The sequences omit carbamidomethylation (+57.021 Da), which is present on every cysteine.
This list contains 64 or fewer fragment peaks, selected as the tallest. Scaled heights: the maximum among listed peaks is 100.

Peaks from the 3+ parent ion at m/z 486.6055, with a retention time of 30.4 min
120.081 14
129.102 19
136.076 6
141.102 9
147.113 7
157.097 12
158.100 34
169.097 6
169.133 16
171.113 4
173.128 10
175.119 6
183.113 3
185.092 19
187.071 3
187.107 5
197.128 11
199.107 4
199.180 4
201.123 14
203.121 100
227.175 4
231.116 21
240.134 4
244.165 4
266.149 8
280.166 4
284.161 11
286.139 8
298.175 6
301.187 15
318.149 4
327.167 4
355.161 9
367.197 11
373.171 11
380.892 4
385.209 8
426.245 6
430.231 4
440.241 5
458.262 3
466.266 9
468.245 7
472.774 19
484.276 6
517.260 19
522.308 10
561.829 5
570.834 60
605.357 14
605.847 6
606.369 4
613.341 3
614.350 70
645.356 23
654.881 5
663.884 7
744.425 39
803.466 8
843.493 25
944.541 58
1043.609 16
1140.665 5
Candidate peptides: {"MVSPVTVVKSEGPK": "secure"}
Mods: none | Formula: C64H112N16O20S | Calculated monoisotopic mass: 1456.7960 Da | Explained intensity: 76% | Precursor neutral mass: 1456.795 Da | Order taken from the database: none
Peak identities: 203.121 (a2); 614.350 (y12++); 570.834 (y11++); 944.541 (y9); 744.425 (y7); 843.493 (y8); 645.356 (y6); 231.116 (b2); 129.102 (y1-H2O); 185.092 (SP internal); 472.774 (y9++); 517.260 (y5); 1043.609 (y10); 169.133 (PV-CO internal); 301.187 (y3); 201.123 (VT internal); 157.097 (SP-CO internal); 284.161 (y3-NH3); 197.128 (PV internal); 522.308 (y10++); 173.128 (VT-CO internal); 385.209 (SPVT internal); 147.113 (y1); 663.884 (y13++); 169.097 (VS-H2O internal); 298.175 (PVT internal); 561.829 (y11-H2O++); 187.107 (VS internal); 1140.665 (y11); 654.881 (y13-H2O++); 280.166 (PVT-H2O internal); 380.892 (y11+++); 244.165 (y2); 318.149 (b3); 430.231 (y4); 187.071 (EG internal); 183.113 (VT-H2O internal)

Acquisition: Experimental condition: run type: standard. Fragmentation was done with HCD. Source: synthetic peptides.